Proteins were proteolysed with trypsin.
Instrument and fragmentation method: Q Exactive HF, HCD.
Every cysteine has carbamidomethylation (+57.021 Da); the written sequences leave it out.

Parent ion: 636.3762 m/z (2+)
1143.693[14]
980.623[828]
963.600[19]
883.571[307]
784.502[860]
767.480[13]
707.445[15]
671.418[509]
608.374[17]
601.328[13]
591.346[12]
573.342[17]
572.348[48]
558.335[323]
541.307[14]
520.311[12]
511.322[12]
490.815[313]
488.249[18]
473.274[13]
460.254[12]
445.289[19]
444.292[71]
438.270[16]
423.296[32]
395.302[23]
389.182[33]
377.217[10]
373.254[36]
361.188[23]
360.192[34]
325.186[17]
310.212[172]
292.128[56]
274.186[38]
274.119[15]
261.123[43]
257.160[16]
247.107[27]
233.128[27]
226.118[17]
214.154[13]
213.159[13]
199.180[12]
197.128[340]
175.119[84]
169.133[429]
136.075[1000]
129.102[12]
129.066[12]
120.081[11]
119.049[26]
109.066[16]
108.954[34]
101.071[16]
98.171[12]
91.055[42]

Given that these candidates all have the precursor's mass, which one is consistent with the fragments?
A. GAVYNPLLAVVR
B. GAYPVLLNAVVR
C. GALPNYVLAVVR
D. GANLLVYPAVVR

Candidate B.

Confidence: confident, 99%
Peak labels:
101.071,a2
129.066,b2
136.075,Y immonium
169.133,internal PV-CO
175.119,y1
197.128,internal PV
213.159,internal VL
233.128,internal YP-CO
257.160,y2-NH3
261.123,internal YP
274.119,b3-H2O
274.186,y2
292.128,b3
310.212,internal PVL
360.192,internal YPV
361.188,a4
373.254,y3
389.182,b4
423.296,internal PVLL
444.292,y4
460.254,a5
473.274,internal YPVL
488.249,b5
490.815,y9²⁺
541.307,y5-NH3
558.335,y5
572.348,y10²⁺
573.342,a6
601.328,b6
608.374,internal PVLLNA
671.418,y6
767.480,y7-NH3
784.502,y7
883.571,y8
963.600,y9-NH3
980.623,y9
1143.693,y10